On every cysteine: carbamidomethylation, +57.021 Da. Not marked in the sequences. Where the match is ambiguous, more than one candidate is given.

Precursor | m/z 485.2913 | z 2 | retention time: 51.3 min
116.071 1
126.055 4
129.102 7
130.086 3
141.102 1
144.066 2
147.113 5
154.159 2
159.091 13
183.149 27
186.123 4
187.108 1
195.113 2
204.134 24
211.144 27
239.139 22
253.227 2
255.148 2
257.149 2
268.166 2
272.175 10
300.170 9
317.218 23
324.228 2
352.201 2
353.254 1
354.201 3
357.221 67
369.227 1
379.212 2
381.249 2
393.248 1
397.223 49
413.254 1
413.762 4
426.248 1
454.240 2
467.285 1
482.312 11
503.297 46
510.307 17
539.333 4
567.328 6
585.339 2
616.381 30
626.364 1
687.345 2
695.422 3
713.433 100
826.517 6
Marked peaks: 116.071 is a1, 129.102 is y1-H2O, 130.086 is y1-NH3, 144.066 is b1, 147.113 is y1, 159.091 is imm(W), 183.149 is internal LP-CO, 186.123 is y2-H2O, 187.108 is y2-NH3, 204.134 is y2, 211.144 is internal LP, 239.139 is b2-H2O, 257.149 is b2, 272.175 is internal LW-CO, 300.170 is internal LW, 317.218 is y3, 324.228 is internal LPL, 354.201 is b3, 357.221 is y6^2, 397.223 is internal PLW, 413.254 is internal LWI, 413.762 is y7^2, 467.285 is b4, 503.297 is y4, 510.307 is internal LPLW, 567.328 is internal PLWIG, 616.381 is y5, 713.433 is y6, 826.517 is y7
Best candidate: (ac)-TLPLWIGK [very high]
Modified residues: acetylation on the N-terminus
Molecular formula: C48H76N10O11
Precursor error: -1.5 ppm
Taxon: Homo sapiens
Observed mass: 968.568 Da

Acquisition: Sample from Homo sapiens. Precursors were fragmented using HCD.